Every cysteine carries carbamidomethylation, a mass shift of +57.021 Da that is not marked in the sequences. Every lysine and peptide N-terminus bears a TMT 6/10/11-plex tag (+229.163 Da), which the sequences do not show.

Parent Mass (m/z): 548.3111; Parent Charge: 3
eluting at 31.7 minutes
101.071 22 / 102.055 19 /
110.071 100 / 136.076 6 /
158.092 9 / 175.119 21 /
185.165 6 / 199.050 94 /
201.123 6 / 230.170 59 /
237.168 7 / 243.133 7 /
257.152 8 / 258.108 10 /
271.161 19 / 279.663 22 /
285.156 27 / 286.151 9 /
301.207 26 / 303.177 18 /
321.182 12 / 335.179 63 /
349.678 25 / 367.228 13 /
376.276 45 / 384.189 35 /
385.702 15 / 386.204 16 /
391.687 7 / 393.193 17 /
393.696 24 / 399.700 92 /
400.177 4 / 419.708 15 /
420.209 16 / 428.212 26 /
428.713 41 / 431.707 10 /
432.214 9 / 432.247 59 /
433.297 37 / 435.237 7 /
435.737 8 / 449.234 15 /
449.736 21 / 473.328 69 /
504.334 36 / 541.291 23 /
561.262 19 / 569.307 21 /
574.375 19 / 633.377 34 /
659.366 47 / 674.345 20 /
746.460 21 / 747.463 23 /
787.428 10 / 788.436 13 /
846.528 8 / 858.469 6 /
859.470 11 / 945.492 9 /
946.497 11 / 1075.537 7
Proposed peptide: ASH[Oxidation]QEVLEAGK, probability 75%
Observed mass: 1641.911 Da
Assignments:
m/z 101.071: Q immonium
m/z 102.055: E immonium
m/z 110.071: H immonium
m/z 230.170: intact tag
m/z 258.108: int EAG
m/z 301.207: b1
m/z 335.179: b4 2+
m/z 376.276: y1
m/z 399.700: b5 2+
m/z 433.297: y2
m/z 449.234: b6 2+
m/z 504.334: y3
m/z 541.291: b3
m/z 633.377: y4
m/z 746.460: y5

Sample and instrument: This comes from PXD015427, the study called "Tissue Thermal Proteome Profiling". This one is from Rattus norvegicus. Cleavage enzyme: trypsin. The instrument was Q Exactive, and the fragmentation method was HCD.